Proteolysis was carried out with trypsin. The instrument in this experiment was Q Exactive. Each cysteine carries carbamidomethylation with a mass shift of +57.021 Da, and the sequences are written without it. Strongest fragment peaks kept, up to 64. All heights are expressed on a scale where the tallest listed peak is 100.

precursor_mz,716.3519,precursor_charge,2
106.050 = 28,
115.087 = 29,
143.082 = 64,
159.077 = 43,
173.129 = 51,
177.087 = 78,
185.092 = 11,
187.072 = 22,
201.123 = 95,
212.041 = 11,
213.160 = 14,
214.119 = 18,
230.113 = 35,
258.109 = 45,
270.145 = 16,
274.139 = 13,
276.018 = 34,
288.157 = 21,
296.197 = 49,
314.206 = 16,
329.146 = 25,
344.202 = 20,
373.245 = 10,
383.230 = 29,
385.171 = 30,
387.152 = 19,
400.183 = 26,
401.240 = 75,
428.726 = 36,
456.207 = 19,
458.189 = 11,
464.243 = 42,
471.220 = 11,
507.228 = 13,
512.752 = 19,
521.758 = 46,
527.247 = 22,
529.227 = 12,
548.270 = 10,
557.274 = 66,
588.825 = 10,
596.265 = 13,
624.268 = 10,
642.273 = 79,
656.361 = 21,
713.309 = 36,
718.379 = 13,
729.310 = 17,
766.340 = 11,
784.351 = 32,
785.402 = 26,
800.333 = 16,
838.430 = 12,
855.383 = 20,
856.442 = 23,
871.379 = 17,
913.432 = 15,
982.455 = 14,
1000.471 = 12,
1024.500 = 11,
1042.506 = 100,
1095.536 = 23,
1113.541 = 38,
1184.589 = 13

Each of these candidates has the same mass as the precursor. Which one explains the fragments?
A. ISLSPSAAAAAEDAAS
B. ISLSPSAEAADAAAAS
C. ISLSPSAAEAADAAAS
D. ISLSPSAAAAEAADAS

Option B: ISLSPSAEAADAAAAS.

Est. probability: 99%
Ions assigned: y1 (106.050); y2 (177.087); b2 (201.123); b3 (314.206); b4 (401.240); b7 (656.361); b8 (785.402); b9 (856.442); b11 (1042.506); b12 (1113.541); b13 (1184.589); y2-H2O (159.077); y3-H2O (230.113); b3-H2O (296.197); b4-H2O (383.230); b9-H2O (838.430); b11-H2O (1024.500); b12-H2O (1095.536); a2 (173.129); a4 (373.245); int(AA-CO) (115.087); int(AA) (143.082); int(SP) (185.092); int(AD) (187.072); int(AAA) (214.119); int(AAD) (258.109); int(SLS-H2O) (270.145); int(SLS) (288.157); int(AADA) (329.146); int(PSAE) (385.171); int(EAAD) (387.152); int(PSAEA) (456.207); int(PSAEAA) (527.247)